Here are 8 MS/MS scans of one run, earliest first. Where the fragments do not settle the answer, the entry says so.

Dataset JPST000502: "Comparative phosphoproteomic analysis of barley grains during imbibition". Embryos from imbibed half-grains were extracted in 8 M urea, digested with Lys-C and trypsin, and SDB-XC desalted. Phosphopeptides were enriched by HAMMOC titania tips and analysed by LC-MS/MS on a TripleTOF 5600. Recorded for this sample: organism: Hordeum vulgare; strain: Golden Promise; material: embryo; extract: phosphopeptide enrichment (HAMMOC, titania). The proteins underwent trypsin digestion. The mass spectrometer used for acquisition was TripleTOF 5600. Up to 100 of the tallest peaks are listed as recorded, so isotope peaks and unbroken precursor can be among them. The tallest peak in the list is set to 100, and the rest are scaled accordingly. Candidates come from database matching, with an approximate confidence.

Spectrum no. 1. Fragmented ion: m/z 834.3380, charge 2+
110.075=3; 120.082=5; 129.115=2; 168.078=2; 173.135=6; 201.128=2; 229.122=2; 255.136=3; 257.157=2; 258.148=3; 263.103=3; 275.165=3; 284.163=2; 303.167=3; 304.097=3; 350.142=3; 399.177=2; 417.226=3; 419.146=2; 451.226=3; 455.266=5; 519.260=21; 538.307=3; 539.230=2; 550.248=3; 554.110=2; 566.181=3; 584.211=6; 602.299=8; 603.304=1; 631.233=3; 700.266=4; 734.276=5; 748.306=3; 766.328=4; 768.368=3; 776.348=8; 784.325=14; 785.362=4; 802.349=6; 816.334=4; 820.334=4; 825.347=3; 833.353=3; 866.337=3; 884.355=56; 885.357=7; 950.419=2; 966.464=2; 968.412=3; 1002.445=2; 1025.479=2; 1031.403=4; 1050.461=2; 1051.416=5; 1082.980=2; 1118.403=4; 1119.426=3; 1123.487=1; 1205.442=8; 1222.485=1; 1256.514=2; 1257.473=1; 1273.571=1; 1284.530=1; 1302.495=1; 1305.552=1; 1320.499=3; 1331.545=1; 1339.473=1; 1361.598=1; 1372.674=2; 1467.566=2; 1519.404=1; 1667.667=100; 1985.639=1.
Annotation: [(120.082, "imm. F"), (258.148, "y2-NH3"), (519.260, "y4"), (550.248, "b5"), (602.299, "y5-H3PO4"), (603.304, "y5-H3PO4 iso1"), (700.266, "y5"), (734.276, "y12++"), (784.325, "b7"), (785.362, "parent-H3PO4++"), (825.347, "parent-H2O++"), (866.337, "y7-H2O"), (884.355, "y7"), (885.357, "y7 iso1"), (968.412, "b9"), (1031.403, "y8"), (1205.442, "y10"), (1222.485, "y11-H3PO4"), (1302.495, "y11-H2O"), (1320.499, "y11"), (1467.566, "y12"), (1667.667, "parent")]
Sequence: SLFDSSM[Oxidation]PST[Phospho]PM[Oxidation]QK
Probability: 0.99
Order not fixed by the main ion series: S1-L2, P8-S9, P11-K14

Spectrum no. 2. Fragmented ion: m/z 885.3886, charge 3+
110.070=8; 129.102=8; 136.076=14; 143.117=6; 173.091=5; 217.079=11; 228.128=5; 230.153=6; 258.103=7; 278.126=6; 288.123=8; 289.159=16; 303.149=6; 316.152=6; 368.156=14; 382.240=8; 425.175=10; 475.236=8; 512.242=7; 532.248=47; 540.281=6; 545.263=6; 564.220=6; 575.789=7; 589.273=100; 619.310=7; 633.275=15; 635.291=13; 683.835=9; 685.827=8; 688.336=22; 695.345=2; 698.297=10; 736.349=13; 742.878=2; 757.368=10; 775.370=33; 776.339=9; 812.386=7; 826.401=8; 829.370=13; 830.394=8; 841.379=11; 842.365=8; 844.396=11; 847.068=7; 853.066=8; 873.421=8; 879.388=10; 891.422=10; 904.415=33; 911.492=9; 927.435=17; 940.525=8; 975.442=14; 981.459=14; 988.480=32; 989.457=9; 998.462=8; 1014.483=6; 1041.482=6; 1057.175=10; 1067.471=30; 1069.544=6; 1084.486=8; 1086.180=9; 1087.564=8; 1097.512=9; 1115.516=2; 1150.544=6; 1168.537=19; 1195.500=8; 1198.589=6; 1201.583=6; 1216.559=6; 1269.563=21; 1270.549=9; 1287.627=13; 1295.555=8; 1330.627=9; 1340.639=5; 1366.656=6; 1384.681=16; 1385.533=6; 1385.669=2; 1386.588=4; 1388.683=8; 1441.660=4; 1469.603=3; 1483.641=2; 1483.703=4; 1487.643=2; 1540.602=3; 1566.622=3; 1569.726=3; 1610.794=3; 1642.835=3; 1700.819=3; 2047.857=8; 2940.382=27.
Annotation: [(110.070, "imm. H"), (136.076, "imm. Y"), (173.091, "TA internal"), (289.159, "y2"), (316.152, "ESV internal"), (368.156, "b4-H3PO4"), (425.175, "b5-H3PO4"), (532.248, "y5"), (589.273, "y6"), (633.275, "b7-H3PO4"), (635.291, "y12++"), (688.336, "y7"), (757.368, "y8-H2O"), (775.370, "y8"), (879.388, "parent-H2O+++"), (891.422, "b18-H3PO4++"), (904.415, "y9"), (1014.483, "b11-H3PO4"), (1041.482, "b22-H3PO4++"), (1067.471, "y10"), (1115.516, "b12-H3PO4"), (1150.544, "y23-NH3++"), (1168.537, "y11"), (1195.500, "b12-H2O"), (1216.559, "b13-H3PO4"), (1269.563, "y12"), (1287.627, "b14-H3PO4"), (1441.660, "y14"), (1469.603, "b15-NH3"), (2047.857, "b20-H2O")]
Sequence: [Acetyl]-S[Phospho]GAQGAHPVGQTTATTYESVGGGENR
Probability: 0.95
Order not fixed by the main ion series: S1-T12, T13-A14, G22-E24, N25-R26

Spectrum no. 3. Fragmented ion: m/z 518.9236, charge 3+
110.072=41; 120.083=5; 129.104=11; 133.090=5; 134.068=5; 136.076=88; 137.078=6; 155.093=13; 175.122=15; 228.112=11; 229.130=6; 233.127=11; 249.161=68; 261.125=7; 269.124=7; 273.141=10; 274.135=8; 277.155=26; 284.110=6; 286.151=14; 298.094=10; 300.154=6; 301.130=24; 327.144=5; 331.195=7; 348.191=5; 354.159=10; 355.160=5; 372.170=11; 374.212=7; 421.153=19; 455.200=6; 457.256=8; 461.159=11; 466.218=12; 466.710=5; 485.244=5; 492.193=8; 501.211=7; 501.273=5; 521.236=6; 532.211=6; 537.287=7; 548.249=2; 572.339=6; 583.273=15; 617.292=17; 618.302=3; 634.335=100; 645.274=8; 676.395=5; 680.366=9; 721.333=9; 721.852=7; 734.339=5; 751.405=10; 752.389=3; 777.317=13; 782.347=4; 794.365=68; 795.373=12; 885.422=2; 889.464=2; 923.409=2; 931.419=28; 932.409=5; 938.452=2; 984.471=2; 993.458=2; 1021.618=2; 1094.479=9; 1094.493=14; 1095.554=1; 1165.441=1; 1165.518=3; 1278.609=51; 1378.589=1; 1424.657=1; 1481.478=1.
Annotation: [(110.072, "imm. H"), (136.076, "imm. Y"), (137.078, "imm. Y iso1"), (175.122, "y1"), (249.161, "a2"), (261.125, "PY internal"), (277.155, "b2"), (286.151, "y2-NH3"), (301.130, "YH internal"), (348.191, "YLA internal"), (372.170, "AYH internal"), (374.212, "y3"), (421.153, "C[Carbamidomethyl]PY internal"), (461.159, "YHC[Carbamidomethyl] internal"), (466.218, "y7++"), (492.193, "C[Carbamidomethyl]PYA internal"), (537.287, "y4"), (583.273, "y9++"), (617.292, "y5-NH3"), (634.335, "y5"), (721.333, "y11++"), (794.365, "y6"), (795.373, "y6 iso1"), (931.419, "y7"), (1094.479, "y8"), (1165.518, "y9"), (1278.609, "y10"), (1424.657, "y11-NH3")]
Sequence: LYLAYHC[Carbamidomethyl]PYAQR
Probability: 0.99
Order not fixed by the main ion series: A10-Q11

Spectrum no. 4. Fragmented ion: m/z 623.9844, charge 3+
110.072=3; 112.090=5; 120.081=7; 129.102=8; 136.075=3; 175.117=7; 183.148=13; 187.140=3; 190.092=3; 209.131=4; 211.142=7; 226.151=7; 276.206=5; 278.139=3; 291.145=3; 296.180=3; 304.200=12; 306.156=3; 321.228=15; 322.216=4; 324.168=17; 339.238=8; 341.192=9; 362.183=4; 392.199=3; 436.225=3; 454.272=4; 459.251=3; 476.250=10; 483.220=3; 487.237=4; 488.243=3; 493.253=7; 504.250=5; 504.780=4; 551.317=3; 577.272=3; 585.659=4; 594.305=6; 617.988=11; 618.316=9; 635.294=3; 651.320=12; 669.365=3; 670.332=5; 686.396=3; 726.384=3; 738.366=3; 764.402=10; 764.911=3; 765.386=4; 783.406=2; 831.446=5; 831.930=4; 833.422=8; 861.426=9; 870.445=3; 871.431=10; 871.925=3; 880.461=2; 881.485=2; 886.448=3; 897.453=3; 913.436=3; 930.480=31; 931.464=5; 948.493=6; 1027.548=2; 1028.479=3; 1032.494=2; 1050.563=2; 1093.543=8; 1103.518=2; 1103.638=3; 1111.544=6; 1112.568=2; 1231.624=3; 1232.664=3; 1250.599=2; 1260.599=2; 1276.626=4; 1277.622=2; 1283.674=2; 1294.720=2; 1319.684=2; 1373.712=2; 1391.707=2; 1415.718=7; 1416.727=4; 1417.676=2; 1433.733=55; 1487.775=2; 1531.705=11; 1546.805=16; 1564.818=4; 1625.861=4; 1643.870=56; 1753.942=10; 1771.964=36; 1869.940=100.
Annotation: [(120.081, "imm. F"), (136.075, "imm. Y"), (175.117, "y1"), (183.148, "PL-CO internal"), (209.131, "b2-NH3"), (211.142, "PL internal"), (226.151, "b2"), (321.228, "b3-H2O"), (322.216, "b3-NH3"), (339.238, "b3"), (341.192, "PSR internal"), (362.183, "y3-NH3"), (436.225, "y4"), (454.272, "LPSR internal"), (493.253, "y5"), (504.780, "b9-H3PO4++"), (577.272, "y6-NH3"), (594.305, "y6"), (617.988, "parent-H2O+++"), (651.320, "y7"), (764.402, "y8"), (833.422, "y9-H3PO4"), (871.431, "y16++"), (871.925, "y16++ iso1"), (930.480, "y10-H3PO4"), (1093.543, "y11-H3PO4"), (1276.626, "b11"), (1277.622, "b11 iso1"), (1417.676, "b13-NH3"), (1433.733, "y14-H3PO4"), (1531.705, "y14"), (1546.805, "y15-H3PO4"), (1643.870, "y16-H3PO4"), (1869.940, "parent")]
Sequence: KPLPSRYPS[Phospho]LGTGGGFR
Probability: 0.55
Alternative assignments: KPLPS[Phospho]RYPSLGTGGGFR - 0.40
The fragments leave the site open.

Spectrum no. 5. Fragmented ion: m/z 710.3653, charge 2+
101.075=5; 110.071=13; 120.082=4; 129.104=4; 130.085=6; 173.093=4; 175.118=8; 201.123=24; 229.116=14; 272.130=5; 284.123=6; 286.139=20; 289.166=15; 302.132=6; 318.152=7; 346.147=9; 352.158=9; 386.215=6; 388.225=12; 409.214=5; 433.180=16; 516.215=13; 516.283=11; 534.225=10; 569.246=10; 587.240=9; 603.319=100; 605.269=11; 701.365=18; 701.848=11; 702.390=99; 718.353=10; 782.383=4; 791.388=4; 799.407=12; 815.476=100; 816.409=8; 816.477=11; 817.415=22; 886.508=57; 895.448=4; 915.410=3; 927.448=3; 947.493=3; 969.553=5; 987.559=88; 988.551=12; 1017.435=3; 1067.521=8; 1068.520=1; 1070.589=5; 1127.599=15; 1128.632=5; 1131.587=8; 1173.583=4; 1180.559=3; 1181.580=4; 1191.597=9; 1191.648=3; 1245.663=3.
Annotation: [(173.093, "TA internal"), (175.118, "y1"), (201.123, "a2"), (229.116, "b2"), (286.139, "b3"), (289.166, "y2"), (388.225, "y3"), (433.180, "b4"), (516.215, "b5-H2O"), (516.283, "y4"), (534.225, "b5"), (587.240, "b6-H2O"), (603.319, "y5"), (605.269, "b6"), (701.365, "parent-H2O++"), (701.848, "parent-NH3++"), (702.390, "y6"), (718.353, "b7"), (799.407, "b8-H2O"), (815.476, "y7"), (816.477, "y7 iso1"), (817.415, "b8"), (886.508, "y8"), (969.553, "y9-H2O"), (987.559, "y9"), (1070.589, "y10-CH4SO"), (1131.587, "b11"), (1173.583, "y11-H2O"), (1191.597, "y11")]
Sequence: DLGM[Oxidation]TALVSQVNR
Probability: 0.99
Order not fixed by the main ion series: D1-L2

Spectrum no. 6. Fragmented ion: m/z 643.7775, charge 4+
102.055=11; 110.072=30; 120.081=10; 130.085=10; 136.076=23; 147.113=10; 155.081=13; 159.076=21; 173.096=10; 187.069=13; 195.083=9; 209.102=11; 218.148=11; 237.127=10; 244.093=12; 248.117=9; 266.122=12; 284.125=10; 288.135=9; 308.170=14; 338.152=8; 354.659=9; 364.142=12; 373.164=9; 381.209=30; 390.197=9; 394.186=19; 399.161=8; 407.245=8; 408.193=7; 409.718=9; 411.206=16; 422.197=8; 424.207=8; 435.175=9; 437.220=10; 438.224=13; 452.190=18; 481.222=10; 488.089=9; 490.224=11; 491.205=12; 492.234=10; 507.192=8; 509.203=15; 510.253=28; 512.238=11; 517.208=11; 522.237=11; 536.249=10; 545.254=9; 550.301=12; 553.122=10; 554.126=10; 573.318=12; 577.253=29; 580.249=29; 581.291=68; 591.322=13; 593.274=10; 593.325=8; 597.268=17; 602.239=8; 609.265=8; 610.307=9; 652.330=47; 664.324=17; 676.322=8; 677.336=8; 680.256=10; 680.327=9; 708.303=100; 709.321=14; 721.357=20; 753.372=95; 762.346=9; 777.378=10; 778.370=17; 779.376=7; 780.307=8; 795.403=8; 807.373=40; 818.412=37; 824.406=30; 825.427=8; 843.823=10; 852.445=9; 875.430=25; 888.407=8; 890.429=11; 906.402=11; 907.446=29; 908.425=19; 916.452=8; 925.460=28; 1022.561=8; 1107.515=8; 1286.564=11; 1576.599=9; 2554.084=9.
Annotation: [(102.055, "imm. E"), (110.072, "imm. H"), (130.085, "y1-NH3"), (136.076, "imm. Y"), (147.113, "y1"), (159.076, "a2"), (187.069, "b2"), (209.102, "AH internal"), (218.148, "y2"), (244.093, "b3"), (266.122, "GAH internal"), (354.659, "b8++"), (381.209, "y3"), (452.190, "b5"), (491.205, "b6-H2O"), (507.192, "b11-H2O++"), (509.203, "b6"), (510.253, "y4"), (580.249, "b7"), (581.291, "y5"), (652.330, "y6"), (708.303, "b8"), (753.372, "y7"), (762.346, "y15-H2O++"), (807.373, "y8-NH3"), (824.406, "y8"), (907.446, "y9-H2O"), (908.425, "y9-NH3"), (925.460, "y9"), (1107.515, "y11-H2O"), (1576.599, "b16")]
Sequence: DAGAHGAQAT[Phospho]AEGTEEATATAAEYAK
Probability: 0.55
Alternative assignments: DAGAHGAQATAEGT[Phospho]EEATATAAEYAK - 0.40
The fragments leave the site open.

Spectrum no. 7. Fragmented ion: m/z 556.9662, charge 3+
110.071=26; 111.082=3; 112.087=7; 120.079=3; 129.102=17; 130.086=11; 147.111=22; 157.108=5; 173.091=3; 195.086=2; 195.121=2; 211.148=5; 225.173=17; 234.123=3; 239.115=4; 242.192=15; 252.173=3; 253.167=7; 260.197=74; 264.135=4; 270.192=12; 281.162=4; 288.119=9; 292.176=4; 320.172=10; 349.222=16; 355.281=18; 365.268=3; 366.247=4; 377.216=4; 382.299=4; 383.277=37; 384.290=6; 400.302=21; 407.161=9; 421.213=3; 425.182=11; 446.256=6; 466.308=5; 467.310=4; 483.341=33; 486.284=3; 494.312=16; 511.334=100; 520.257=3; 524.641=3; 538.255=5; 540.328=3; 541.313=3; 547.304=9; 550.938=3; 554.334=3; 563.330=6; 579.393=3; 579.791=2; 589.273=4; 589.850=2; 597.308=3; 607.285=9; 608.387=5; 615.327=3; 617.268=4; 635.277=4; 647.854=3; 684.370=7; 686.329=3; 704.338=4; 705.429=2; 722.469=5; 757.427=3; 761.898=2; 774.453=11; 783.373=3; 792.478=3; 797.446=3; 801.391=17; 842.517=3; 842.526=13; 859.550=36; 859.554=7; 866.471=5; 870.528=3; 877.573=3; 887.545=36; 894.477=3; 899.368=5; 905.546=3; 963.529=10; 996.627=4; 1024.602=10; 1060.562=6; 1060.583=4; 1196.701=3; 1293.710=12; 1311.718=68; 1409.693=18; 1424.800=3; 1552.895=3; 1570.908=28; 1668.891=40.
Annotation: [(110.071, "imm. H"), (112.087, "imm. R-NH3"), (129.102, "y1-H2O"), (130.086, "y1-NH3"), (147.111, "y1"), (173.091, "TA internal"), (239.115, "HT internal"), (253.167, "b2-NH3"), (260.197, "y2"), (270.192, "b2"), (288.119, "TAD internal"), (355.281, "a3"), (365.268, "b3-H2O"), (366.247, "b3-NH3"), (383.277, "b3"), (446.256, "y4"), (483.341, "a4"), (494.312, "b4-NH3"), (511.334, "b4"), (547.304, "y5"), (563.330, "b10-H3PO4++"), (579.791, "y10++"), (608.387, "b5"), (684.370, "y6"), (705.429, "b6"), (761.898, "b13++"), (774.453, "b7-H3PO4"), (797.446, "y7"), (866.471, "y8-H3PO4"), (887.545, "b8-H3PO4"), (963.529, "y9-H3PO4"), (1024.602, "b9-H3PO4"), (1060.583, "y10-H3PO4"), (1196.701, "b11-H3PO4"), (1311.718, "b12-H3PO4"), (1409.693, "b12"), (1424.800, "b13-H3PO4"), (1668.891, "parent")]
Sequence: RLLQPPS[Phospho]LHTADIK
Probability: 0.99
Order not fixed by the main ion series: R1-L2, A11-D12

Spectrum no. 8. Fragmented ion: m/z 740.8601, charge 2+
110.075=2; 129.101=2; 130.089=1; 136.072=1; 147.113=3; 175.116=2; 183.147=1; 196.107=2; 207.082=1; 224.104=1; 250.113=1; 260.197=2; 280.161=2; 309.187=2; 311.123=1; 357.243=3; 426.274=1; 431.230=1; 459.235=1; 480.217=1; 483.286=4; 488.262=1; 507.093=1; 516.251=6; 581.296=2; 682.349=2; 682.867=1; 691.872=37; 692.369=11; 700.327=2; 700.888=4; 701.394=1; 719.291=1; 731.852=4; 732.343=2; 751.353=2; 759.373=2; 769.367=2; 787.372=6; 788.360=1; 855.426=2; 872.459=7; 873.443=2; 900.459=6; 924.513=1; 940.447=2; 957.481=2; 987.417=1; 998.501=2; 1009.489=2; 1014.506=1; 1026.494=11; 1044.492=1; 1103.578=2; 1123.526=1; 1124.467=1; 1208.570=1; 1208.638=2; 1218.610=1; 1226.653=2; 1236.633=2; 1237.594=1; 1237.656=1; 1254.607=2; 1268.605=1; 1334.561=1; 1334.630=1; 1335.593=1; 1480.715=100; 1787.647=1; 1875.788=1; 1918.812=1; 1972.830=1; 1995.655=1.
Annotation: [(129.101, "y1-H2O"), (147.113, "y1"), (260.197, "y2"), (357.243, "y3"), (426.274, "y4-H3PO4"), (459.235, "b5"), (483.286, "y5-H3PO4"), (488.262, "a6"), (516.251, "b6"), (691.872, "parent-H3PO4++"), (692.369, "parent-H3PO4++ iso1"), (700.327, "b8"), (731.852, "parent-H2O++"), (732.343, "parent-NH3++"), (759.373, "a9"), (769.367, "b9-H2O"), (787.372, "b9"), (872.459, "a10"), (900.459, "b10"), (924.513, "y10-H3PO4"), (940.447, "b11-NH3"), (957.481, "b11"), (1026.494, "b12-H3PO4"), (1124.467, "b12"), (1226.653, "y14-H3PO4"), (1236.633, "b14-H3PO4"), (1334.630, "b14"), (1480.715, "parent")]
Sequence: RGSSAGPSSLGS[Phospho]PLK
Probability: 0.99
Order not fixed by the main ion series: R1-A5, P7-S8